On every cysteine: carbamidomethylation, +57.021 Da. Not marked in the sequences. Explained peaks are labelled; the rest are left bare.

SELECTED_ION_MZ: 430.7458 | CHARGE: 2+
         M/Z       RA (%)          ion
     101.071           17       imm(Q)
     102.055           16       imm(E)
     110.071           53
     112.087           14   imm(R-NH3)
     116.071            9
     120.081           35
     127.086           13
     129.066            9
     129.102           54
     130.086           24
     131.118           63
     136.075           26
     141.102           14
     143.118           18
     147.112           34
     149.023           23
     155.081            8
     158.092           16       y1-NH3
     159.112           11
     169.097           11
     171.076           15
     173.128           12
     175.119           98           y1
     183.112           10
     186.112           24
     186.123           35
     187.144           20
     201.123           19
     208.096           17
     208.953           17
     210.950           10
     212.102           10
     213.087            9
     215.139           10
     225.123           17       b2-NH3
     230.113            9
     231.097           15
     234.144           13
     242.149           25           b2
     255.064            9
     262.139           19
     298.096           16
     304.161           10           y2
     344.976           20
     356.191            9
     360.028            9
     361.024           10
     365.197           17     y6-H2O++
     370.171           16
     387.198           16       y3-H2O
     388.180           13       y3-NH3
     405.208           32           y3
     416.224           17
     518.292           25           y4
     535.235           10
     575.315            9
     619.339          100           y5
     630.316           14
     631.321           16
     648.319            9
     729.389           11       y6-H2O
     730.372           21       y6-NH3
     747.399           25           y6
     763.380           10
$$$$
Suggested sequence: IQTITER - very high, 99%
Modifications: none; Formula: C36H65N11O13; Calculated monoisotopic mass: 859.4763 Da; Precursor error: +0.8 ppm; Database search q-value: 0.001; From protein: Spectrin alpha chain, erythrocytic 1 (Spta1, D4A678); Species: Rattus norvegicus; Neutral mass: 859.477 Da; Residues whose order the peaks leave open: none

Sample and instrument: Sample organism: Rattus norvegicus. Sample conditions: method: nanoLC-MS/MS, data-dependent acquisition, label-free. The proteins underwent trypsin digestion.